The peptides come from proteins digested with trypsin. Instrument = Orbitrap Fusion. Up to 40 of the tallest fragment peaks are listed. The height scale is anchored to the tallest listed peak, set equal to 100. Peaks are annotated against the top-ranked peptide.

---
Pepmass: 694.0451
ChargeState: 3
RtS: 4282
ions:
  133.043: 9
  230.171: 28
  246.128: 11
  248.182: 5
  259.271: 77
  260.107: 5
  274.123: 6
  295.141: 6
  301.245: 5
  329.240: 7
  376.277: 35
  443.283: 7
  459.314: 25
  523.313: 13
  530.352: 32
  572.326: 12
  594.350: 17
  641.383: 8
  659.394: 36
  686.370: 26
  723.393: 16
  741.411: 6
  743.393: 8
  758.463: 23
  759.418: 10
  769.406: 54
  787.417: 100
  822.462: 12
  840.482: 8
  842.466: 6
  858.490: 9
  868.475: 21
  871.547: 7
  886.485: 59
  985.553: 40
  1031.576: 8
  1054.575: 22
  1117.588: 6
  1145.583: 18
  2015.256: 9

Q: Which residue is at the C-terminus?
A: Lysine, symbol K.

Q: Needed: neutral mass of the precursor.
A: 2079.113 Da = 3 × (m/z − 1.00728).

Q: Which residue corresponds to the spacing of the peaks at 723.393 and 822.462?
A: They sit 99.069 apart, and that matches valine (V) (residue mass 99.068).

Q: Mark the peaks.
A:
376.277,y1
523.313,y2
594.350,y3
723.393,y4
822.462,y5
329.240,b1
443.283,b2
572.326,b3
686.370,b4
787.417,b5
886.485,b6
985.553,b7
1145.583,b8
459.314,y2-CH4SO
530.352,y3-CH4SO
659.394,y4-CH4SO
758.463,y5-CH4SO
871.547,y6-CH4SO
1031.576,y7-CH4SO
769.406,b5-H2O
868.475,b6-H2O
301.245,a1
759.418,a5
858.490,a6
1117.588,a8
246.128,internal-C(+57.02)I-CO
260.107,internal-VC(+57.02)
274.123,internal-C(+57.02)I
133.043,imm C(cam)
230.171,tag ion

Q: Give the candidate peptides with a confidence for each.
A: (+229.16)-VNENTVVC(+57.02)IVEAM(+15.99)K(+229.16)
Estimated confidence: 0.99

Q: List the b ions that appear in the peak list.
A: b1, b2, b3, b4, b5, b6, b7 and b8.